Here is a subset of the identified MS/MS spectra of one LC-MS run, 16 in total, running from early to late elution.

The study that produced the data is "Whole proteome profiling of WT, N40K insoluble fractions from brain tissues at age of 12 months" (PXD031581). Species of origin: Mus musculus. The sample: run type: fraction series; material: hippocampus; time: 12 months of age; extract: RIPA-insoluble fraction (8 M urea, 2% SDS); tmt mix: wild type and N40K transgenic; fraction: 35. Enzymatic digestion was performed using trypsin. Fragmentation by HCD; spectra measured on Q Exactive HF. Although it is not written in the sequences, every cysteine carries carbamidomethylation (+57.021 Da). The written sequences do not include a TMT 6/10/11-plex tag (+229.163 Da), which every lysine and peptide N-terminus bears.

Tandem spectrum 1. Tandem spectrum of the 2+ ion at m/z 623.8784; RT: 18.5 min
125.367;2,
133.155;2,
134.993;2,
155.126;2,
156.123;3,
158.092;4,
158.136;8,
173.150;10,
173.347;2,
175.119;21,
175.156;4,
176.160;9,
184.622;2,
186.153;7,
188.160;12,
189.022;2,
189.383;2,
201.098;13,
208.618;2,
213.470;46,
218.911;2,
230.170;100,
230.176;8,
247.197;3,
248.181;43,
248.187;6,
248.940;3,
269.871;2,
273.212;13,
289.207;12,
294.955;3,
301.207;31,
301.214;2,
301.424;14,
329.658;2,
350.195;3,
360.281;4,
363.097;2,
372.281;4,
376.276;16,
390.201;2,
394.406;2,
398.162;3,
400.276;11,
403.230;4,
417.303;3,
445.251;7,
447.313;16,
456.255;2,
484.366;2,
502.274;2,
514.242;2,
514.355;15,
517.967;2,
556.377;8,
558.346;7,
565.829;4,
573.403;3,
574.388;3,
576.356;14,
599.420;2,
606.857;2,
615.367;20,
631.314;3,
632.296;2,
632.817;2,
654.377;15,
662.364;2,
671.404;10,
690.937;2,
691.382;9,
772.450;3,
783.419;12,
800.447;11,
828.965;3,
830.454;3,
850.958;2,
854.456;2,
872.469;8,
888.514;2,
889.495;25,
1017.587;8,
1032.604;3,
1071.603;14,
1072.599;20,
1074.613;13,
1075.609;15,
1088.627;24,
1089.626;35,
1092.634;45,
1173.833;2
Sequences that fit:
1. AVRDEAK (99%)
Elemental formula: C48[13C]8H97N13[15N]2O16
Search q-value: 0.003
Fragment ions: 376.276: y1, 447.313: y2, 576.356: y3, 691.382: y4, 301.207: b1, 400.276: b2, 556.377: b3, 671.404: b4, 800.447: b5, 558.346: y3-H2O, 830.454: y5-NH3, 654.377: b4-NH3, 783.419: b5-NH3, 854.456: b6-NH3, 273.212: a1, 372.281: a2, 772.450: a5, 615.367: prec-NH3^2, 230.170: intact tag

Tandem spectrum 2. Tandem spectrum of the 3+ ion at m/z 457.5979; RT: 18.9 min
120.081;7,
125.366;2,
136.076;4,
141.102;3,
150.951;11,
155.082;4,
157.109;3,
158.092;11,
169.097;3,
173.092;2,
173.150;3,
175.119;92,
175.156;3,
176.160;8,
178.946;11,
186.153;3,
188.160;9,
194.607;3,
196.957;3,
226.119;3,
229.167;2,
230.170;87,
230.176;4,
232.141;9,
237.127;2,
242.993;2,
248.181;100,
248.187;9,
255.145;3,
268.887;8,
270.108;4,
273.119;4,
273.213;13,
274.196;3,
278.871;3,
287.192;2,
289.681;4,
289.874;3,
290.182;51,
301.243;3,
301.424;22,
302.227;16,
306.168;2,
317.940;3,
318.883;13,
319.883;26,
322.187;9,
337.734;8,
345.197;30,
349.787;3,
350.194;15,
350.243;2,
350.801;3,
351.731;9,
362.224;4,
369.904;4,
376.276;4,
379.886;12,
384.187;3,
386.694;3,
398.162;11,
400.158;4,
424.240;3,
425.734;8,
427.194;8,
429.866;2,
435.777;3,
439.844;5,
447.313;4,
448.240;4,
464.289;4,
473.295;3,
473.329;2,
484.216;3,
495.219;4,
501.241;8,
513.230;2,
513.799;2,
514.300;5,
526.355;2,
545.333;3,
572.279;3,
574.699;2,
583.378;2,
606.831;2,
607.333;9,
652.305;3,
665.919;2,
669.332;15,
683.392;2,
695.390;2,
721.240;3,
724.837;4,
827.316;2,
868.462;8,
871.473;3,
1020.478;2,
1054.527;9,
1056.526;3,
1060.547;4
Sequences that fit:
1. DKPAGPGDR (99%)
Elemental formula: C53[13C]8H101N15[15N]2O18
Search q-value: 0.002
Fragment ions: 175.119: y1, 501.241: y5, 572.279: y6, 669.332: y7, 513.799: y8^2, 345.197: b1, 351.731: b2^2, 435.777: b4^2, 464.289: b5^2, 157.109: y1-H2O, 158.092: y1-NH3, 273.119: y2-NH3, 427.194: y4-NH3, 484.216: y5-NH3, 652.305: y7-NH3, 226.119: int. PAG, 270.108: int. PGD, 495.219: int. PAGPGD, 526.355: int. KPA, 583.378: int. KPAG, 230.170: intact tag

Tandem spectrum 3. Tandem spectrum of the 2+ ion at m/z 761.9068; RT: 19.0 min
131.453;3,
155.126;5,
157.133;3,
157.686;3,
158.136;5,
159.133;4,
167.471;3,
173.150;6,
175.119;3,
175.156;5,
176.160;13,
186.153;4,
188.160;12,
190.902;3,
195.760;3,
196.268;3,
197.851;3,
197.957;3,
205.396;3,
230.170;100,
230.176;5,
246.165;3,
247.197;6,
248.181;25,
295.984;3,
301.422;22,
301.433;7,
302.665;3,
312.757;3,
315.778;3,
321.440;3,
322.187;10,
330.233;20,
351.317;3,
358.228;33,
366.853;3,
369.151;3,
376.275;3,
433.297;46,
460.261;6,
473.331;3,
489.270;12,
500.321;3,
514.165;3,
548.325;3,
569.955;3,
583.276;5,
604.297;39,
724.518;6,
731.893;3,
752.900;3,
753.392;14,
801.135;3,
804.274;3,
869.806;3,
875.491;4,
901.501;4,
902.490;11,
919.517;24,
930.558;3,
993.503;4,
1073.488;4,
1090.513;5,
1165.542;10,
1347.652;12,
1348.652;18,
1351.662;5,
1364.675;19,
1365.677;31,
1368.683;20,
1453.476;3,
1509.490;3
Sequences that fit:
1. QMDTNRDGK (99%)
Elemental formula: C56[13C]8H109N17[15N]2O21S
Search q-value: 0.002
Fragment ions: 376.275: y1, 433.297: y2, 548.325: y3, 919.517: y6, 460.261: y6^2, 358.228: b1, 489.270: b2, 604.297: b3, 1090.513: b7, 901.501: y6-H2O, 902.490: y6-NH3, 1073.488: b7-NH3, 330.233: a1, 752.900: prec-H2O^2, 753.392: prec-NH3^2, 230.170: intact tag

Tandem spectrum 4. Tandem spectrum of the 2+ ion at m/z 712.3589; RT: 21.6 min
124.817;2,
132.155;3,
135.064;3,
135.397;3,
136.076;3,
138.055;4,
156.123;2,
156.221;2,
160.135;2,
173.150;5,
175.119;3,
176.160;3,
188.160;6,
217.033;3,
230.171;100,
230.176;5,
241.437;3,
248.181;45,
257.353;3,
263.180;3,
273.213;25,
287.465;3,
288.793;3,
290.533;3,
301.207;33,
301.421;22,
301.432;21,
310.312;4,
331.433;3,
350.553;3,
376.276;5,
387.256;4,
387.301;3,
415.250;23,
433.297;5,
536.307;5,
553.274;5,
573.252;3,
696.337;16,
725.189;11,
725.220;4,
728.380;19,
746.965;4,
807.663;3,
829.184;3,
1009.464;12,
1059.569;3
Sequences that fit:
1. ANPTDCCK (98%)
Elemental formula: C52[13C]8H100N14[15N]2O19S2
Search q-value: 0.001
Fragment ions: 376.276: y1, 536.307: y2, 696.337: y3, 1009.464: y6, 301.207: b1, 415.250: b2, 728.380: b5, 273.213: a1, 387.256: a2, 230.171: intact tag

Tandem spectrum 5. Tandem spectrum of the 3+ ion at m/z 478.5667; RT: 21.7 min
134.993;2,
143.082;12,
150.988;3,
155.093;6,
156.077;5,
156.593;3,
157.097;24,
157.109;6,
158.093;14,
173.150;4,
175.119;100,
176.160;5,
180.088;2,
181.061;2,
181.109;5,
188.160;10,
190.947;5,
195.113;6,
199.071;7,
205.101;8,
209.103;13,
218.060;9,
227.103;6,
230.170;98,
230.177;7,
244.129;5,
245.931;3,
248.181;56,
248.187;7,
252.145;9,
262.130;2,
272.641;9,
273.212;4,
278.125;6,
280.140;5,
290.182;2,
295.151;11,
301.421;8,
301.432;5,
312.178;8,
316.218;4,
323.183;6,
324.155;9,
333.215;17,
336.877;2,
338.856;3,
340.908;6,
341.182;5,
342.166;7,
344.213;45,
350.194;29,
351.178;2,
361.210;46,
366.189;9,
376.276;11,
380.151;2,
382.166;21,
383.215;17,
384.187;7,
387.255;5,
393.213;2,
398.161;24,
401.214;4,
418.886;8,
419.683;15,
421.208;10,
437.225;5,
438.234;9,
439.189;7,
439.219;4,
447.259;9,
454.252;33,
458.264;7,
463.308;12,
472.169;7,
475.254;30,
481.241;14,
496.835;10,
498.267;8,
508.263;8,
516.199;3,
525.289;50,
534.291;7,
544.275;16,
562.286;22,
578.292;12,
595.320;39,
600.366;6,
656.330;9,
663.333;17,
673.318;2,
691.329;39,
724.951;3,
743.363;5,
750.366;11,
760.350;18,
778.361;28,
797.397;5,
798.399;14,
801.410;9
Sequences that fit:
1. NMSESMAAAHR (99%)
Elemental formula: C54[13C]4H97N18[15N]O19S2
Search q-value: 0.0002
Fragment ions: 175.119: y1, 312.178: y2, 156.593: y2^2, 383.215: y3, 454.252: y4, 525.289: y5, 656.330: y6, 743.363: y7, 344.213: b1, 475.254: b2, 562.286: b3, 691.329: b4, 778.361: b5, 157.109: y1-H2O, 158.093: y1-NH3, 295.151: y2-NH3, 366.189: y3-NH3, 437.225: y4-NH3, 508.263: y5-NH3, 544.275: b3-H2O, 673.318: b4-H2O, 760.350: b5-H2O, 316.218: a1, 447.259: a2, 534.291: a3, 663.333: a4, 750.366: a5, 280.140: int. AAH, 351.178: int. AAAH, 230.170: intact tag

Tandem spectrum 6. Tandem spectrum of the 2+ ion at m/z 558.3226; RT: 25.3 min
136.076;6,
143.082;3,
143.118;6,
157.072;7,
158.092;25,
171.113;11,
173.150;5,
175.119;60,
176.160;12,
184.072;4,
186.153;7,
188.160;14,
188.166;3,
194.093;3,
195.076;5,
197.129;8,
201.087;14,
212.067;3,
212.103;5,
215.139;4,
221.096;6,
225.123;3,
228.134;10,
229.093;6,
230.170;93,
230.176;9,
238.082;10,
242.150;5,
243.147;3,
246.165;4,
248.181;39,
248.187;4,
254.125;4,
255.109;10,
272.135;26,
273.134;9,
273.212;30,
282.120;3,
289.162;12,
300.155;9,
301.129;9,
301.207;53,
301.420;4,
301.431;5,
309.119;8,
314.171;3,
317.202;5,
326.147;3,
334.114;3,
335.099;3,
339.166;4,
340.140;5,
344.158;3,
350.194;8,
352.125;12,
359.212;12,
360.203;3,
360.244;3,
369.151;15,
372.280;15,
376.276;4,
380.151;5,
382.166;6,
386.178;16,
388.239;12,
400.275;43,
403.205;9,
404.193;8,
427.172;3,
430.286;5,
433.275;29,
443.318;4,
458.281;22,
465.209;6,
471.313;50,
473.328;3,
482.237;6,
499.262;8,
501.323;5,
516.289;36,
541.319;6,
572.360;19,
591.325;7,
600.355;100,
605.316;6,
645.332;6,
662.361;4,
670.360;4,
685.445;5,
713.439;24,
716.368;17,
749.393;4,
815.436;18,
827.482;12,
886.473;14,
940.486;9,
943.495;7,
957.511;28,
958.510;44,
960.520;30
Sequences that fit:
1. AVAELNNR (99%)
Elemental formula: C44[13C]4H83N14[15N]O15
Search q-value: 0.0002
Fragment ions: 175.119: y1, 289.162: y2, 403.205: y3, 516.289: y4, 645.332: y5, 716.368: y6, 815.436: y7, 301.207: b1, 400.275: b2, 471.313: b3, 600.355: b4, 713.439: b5, 827.482: b6, 158.092: y1-NH3, 272.135: y2-NH3, 386.178: y3-NH3, 499.262: y4-NH3, 273.212: a1, 372.280: a2, 443.318: a3, 572.360: a4, 685.445: a5, 143.118: int. VA-CO, 171.113: int. VA, 201.087: int. AE, 228.134: int. LN, 229.093: int. NN, 300.155: int. VAE, 314.171: int. AEL, 230.170: intact tag

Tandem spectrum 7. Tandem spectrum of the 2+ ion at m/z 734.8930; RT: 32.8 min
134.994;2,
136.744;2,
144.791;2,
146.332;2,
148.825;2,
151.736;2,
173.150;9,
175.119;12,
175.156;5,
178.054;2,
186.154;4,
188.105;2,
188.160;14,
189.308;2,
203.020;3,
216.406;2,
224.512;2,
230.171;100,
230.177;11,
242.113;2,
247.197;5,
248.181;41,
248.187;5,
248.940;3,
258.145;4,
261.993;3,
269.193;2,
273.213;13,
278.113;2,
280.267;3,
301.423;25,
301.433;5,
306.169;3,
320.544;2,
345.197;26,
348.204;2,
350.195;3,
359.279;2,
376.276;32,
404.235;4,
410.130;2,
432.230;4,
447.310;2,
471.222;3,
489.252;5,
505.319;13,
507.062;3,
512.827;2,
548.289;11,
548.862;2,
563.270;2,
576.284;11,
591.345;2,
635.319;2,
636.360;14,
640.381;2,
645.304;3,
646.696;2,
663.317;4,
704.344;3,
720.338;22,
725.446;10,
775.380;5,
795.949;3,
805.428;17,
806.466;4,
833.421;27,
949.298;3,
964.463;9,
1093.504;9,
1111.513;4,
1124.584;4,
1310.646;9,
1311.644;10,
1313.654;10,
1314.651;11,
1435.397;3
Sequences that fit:
1. DSGSSGLMEK (99%)
Elemental formula: C55[13C]8H107N13[15N]2O22S
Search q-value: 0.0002
Fragment ions: 376.276: y1, 505.319: y2, 636.360: y3, 806.466: y5, 1124.584: y9, 345.197: b1, 432.230: b2, 489.252: b3, 576.284: b4, 663.317: b5, 720.338: b6, 833.421: b7, 964.463: b8, 1093.504: b9, 645.304: b5-H2O, 404.235: a2, 548.289: a4, 635.319: a5, 805.428: a7, 258.145: int. SGL, 230.171: intact tag

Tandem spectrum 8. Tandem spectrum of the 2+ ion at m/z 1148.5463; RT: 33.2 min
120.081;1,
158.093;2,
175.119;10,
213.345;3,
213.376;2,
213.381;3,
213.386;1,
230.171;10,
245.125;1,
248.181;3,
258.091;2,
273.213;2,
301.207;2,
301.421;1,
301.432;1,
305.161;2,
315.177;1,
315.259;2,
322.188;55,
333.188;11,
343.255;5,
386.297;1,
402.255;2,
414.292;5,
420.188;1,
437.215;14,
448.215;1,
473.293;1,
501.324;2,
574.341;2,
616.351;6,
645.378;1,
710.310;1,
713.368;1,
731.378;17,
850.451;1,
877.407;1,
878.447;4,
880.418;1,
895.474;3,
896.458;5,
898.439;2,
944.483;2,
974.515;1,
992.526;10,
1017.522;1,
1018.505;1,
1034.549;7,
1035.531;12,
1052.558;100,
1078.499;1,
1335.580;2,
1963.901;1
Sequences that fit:
1. ATATACRPCPCPYIDASR (90%)
Elemental formula: C92[13C]4H155N28[15N]O30S3
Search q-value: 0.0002
Fragment ions: 175.119: y1, 333.188: y3, 448.215: y4, 1078.499: y9, 1335.580: y11, 301.207: b1, 402.255: b2, 473.293: b3, 574.341: b4, 645.378: b5, 1963.901: b15, 158.093: y1-NH3, 245.125: y2-NH3, 315.177: y3-H2O, 944.483: b7-NH3, 273.213: a1, 230.171: intact tag

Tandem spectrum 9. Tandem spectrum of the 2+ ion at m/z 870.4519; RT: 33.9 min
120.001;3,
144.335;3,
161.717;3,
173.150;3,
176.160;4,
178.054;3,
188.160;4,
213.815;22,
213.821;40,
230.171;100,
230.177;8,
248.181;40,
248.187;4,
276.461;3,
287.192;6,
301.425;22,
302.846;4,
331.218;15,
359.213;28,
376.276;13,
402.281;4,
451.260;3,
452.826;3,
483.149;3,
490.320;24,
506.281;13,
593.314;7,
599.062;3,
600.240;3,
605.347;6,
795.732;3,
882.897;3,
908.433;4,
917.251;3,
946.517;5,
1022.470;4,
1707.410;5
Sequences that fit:
1. EFSNSNNLDNK (99%)
Elemental formula: C68[13C]8H120N18[15N]2O26
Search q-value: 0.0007
Fragment ions: 376.276: y1, 490.320: y2, 605.347: y3, 946.517: y6, 359.213: b1, 506.281: b2, 593.314: b3, 908.433: b6, 1022.470: b7, 331.218: a1, 230.171: intact tag

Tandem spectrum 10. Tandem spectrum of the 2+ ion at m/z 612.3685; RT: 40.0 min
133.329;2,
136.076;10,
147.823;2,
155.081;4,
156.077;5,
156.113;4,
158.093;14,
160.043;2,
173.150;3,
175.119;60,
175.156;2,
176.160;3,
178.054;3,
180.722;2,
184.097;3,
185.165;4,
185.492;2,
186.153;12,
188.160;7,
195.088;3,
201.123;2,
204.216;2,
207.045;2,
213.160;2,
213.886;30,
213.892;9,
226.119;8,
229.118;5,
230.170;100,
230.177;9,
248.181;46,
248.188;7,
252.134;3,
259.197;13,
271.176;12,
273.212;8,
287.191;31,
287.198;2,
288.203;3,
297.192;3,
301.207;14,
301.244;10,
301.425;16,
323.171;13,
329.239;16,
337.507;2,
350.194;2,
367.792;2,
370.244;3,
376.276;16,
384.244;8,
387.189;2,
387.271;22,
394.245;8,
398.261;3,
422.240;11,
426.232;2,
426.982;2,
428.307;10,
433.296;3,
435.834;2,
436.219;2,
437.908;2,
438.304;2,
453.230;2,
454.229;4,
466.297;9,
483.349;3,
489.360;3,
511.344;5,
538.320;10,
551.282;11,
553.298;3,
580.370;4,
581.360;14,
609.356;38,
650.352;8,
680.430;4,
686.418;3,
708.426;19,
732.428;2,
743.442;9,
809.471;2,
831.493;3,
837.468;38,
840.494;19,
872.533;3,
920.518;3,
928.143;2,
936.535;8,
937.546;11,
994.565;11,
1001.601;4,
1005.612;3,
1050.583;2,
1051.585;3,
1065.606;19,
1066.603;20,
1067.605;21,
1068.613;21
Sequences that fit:
1. GPPGAVEVIR (99%)
Elemental formula: C52[13C]4H95N14[15N]O15
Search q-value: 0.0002
Fragment ions: 175.119: y1, 288.203: y2, 387.271: y3, 686.418: y6, 743.442: y7, 840.494: y8, 937.546: y9, 287.191: b1, 384.244: b2, 538.320: b4, 609.356: b5, 708.426: b6, 837.468: b7, 936.535: b8, 158.093: y1-NH3, 271.176: y2-NH3, 370.244: y3-NH3, 920.518: y9-NH3, 259.197: a1, 581.360: a5, 680.430: a6, 809.471: a7, 226.119: int. PGA, 252.134: int. PPG, 323.171: int. PPGA, 422.240: int. PPGAV, 454.229: int. PGAVE, 551.282: int. PPGAVE, 553.298: int. PGAVEV, 230.170: intact tag

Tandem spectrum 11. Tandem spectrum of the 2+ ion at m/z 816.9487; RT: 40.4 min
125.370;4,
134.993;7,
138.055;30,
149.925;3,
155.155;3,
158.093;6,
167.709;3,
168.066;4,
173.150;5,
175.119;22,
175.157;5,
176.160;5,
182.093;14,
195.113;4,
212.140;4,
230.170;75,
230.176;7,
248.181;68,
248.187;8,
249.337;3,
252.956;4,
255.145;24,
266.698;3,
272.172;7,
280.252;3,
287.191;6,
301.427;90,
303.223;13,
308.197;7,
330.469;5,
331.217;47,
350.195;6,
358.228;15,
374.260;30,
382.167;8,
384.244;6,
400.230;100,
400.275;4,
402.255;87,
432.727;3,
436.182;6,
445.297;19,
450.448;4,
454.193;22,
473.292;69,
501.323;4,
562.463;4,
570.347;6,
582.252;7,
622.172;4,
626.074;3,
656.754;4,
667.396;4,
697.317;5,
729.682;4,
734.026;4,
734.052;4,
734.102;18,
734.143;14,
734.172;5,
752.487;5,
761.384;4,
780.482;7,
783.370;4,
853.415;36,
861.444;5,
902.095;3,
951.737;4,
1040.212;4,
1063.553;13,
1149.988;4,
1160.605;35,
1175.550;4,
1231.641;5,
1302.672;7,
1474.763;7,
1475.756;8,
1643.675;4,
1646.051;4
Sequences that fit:
1. TAAPPIPGPSDGAPR (99%)
Elemental formula: C69[13C]4H118N19[15N]O22
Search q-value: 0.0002
Fragment ions: 175.119: y1, 272.172: y2, 400.230: y4, 853.415: y9, 1063.553: y11, 1160.605: y12, 1231.641: y13, 1302.672: y14, 331.217: b1, 402.255: b2, 473.292: b3, 570.347: b4, 667.396: b5, 780.482: b6, 158.093: y1-NH3, 255.145: y2-NH3, 384.244: b2-H2O, 303.223: a1, 374.260: a2, 445.297: a3, 752.487: a6, 195.113: int. PP, 308.197: int. PPI, 454.193: int. PGPSD, 230.170: intact tag

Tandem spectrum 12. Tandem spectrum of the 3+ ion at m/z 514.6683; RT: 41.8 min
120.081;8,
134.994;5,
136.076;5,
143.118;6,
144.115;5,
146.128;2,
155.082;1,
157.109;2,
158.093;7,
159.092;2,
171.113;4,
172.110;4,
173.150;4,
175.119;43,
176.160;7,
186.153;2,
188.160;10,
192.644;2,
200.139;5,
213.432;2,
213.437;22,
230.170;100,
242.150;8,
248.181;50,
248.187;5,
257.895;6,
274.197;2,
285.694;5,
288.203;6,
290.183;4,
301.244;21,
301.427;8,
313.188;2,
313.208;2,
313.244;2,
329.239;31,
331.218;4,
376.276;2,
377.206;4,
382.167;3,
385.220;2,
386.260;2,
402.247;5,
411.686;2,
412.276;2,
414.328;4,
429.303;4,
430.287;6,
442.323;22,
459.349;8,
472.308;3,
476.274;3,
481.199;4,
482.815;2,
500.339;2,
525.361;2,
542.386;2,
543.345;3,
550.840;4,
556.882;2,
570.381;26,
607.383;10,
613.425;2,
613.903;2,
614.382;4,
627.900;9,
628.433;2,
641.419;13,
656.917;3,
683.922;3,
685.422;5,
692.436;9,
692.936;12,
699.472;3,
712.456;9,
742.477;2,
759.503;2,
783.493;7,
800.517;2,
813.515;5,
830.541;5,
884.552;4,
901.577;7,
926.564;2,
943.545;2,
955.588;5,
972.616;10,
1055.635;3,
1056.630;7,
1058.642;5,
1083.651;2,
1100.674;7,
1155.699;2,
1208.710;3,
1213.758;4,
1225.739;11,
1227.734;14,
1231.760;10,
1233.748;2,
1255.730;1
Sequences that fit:
1. VLQAAAKNIR (99%)
Elemental formula: C63[13C]8H126N18[15N]2O17
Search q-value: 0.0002
Fragment ions: 175.119: y1, 288.203: y2, 402.247: y3, 759.503: y4, 830.541: y5, 901.577: y6, 972.616: y7, 1100.674: y8, 550.840: y8^2, 1213.758: y9, 607.383: y9^2, 329.239: b1, 442.323: b2, 570.381: b3, 641.419: b4, 712.456: b5, 783.493: b6, 627.900: b8^2, 157.109: y1-H2O, 158.093: y1-NH3, 385.220: y3-NH3, 742.477: y4-NH3, 813.515: y5-NH3, 884.552: y6-NH3, 955.588: y7-NH3, 1083.651: y8-NH3, 301.244: a1, 414.328: a2, 542.386: a3, 613.425: a4, 313.188: int. LQA, 500.339: int. AAK, 543.345: int. AKN, 614.382: int. AAKN, 230.170: intact tag

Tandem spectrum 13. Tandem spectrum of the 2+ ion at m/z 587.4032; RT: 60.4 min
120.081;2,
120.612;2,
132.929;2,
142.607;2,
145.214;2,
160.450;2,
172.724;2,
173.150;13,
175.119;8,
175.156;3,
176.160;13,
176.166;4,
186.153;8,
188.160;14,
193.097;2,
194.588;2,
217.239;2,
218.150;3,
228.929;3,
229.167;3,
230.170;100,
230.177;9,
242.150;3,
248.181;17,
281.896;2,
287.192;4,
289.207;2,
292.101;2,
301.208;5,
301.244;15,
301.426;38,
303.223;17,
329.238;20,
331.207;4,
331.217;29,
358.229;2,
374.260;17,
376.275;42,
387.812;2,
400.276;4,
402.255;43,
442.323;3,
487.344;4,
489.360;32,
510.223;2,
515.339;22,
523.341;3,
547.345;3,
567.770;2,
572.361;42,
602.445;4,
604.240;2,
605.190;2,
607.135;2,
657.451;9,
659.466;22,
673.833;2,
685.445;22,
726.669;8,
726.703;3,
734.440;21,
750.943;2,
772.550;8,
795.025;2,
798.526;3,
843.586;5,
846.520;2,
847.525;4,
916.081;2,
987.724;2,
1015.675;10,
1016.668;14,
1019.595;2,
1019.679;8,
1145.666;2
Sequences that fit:
1. TALGILK (99%)
Elemental formula: C49[13C]8H102N10[15N]2O13
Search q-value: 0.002
Fragment ions: 376.275: y1, 489.360: y2, 602.445: y3, 659.466: y4, 772.550: y5, 843.586: y6, 331.217: b1, 402.255: b2, 515.339: b3, 572.361: b4, 685.445: b5, 798.526: b6, 303.223: a1, 374.260: a2, 487.344: a3, 657.451: a5, 242.150: int. ALG, 230.170: intact tag

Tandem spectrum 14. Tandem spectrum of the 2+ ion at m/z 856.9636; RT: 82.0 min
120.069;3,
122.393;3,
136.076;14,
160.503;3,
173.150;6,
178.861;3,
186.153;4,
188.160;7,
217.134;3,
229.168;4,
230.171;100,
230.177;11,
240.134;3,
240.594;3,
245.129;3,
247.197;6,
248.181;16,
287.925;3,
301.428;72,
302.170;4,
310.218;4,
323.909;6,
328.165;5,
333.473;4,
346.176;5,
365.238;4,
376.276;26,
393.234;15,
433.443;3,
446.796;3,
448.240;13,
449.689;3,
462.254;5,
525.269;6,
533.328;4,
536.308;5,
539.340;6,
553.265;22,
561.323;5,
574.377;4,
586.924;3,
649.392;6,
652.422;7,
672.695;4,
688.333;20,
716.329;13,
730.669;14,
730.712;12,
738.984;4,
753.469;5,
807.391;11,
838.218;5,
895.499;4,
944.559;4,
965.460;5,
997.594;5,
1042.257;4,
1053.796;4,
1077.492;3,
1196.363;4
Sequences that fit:
1. YCYPFTIYK (99%)
Elemental formula: C78[13C]8H123N13[15N]2O19S
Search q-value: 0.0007
Fragment ions: 376.276: y1, 539.340: y2, 652.422: y3, 753.469: y4, 997.594: y6, 393.234: b1, 553.265: b2, 716.329: b3, 365.238: a1, 525.269: a2, 688.333: a3, 328.165: int. PFT-H2O, 346.176: int. PFT, 136.076: immonium Y, 230.171: intact tag

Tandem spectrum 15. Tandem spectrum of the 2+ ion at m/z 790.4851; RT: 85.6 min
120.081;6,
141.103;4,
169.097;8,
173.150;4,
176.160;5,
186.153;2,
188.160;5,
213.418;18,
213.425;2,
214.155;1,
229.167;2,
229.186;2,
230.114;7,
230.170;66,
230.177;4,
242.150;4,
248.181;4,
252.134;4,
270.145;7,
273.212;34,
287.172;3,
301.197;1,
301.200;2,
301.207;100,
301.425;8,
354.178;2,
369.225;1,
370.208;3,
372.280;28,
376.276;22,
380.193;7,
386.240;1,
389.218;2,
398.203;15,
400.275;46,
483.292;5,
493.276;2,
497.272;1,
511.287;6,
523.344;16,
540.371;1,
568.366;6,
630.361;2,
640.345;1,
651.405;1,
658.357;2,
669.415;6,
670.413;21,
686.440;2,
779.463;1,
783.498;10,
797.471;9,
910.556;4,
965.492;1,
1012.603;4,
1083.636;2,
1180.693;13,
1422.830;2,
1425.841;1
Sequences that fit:
1. AVPATQIFFK (99%)
Elemental formula: C71[13C]8H124N14[15N]2O17
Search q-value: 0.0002
Fragment ions: 376.276: y1, 523.344: y2, 670.413: y3, 783.498: y4, 1012.603: y6, 1083.636: y7, 1180.693: y8, 301.207: b1, 400.275: b2, 568.366: b4, 669.415: b5, 797.471: b6, 910.556: b7, 651.405: b5-H2O, 779.463: b6-H2O, 273.212: a1, 372.280: a2, 540.371: a4, 141.103: int. PA-CO, 169.097: int. PA, 214.155: int. QI-CO, 230.114: int. TQ, 242.150: int. QI, 252.134: int. PAT-H2O, 270.145: int. PAT, 389.218: int. QIF, 398.203: int. PATQ, 511.287: int. PATQI, 658.357: int. PATQIF, 120.081: immonium F, 230.170: intact tag

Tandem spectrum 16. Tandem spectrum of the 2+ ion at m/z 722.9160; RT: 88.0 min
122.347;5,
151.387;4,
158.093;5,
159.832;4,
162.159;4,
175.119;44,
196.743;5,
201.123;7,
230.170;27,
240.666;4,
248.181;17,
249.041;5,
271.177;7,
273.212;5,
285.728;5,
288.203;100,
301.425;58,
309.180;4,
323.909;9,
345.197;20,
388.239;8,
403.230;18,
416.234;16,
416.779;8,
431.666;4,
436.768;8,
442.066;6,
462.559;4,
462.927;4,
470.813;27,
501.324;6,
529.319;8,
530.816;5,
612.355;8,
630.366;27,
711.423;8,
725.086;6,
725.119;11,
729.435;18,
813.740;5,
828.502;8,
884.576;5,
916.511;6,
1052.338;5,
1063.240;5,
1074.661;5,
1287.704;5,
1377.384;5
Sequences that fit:
1. DALTVVVDDLR (99%)
Elemental formula: C60[13C]4H110N15[15N]O21
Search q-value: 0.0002
Fragment ions: 175.119: y1, 288.203: y2, 403.230: y3, 916.511: y8, 345.197: b1, 416.234: b2, 529.319: b3, 630.366: b4, 729.435: b5, 828.502: b6, 158.093: y1-NH3, 271.177: y2-NH3, 612.355: b4-H2O, 711.423: b5-H2O, 388.239: a2, 501.324: a3, 201.123: int. TV, 230.170: intact tag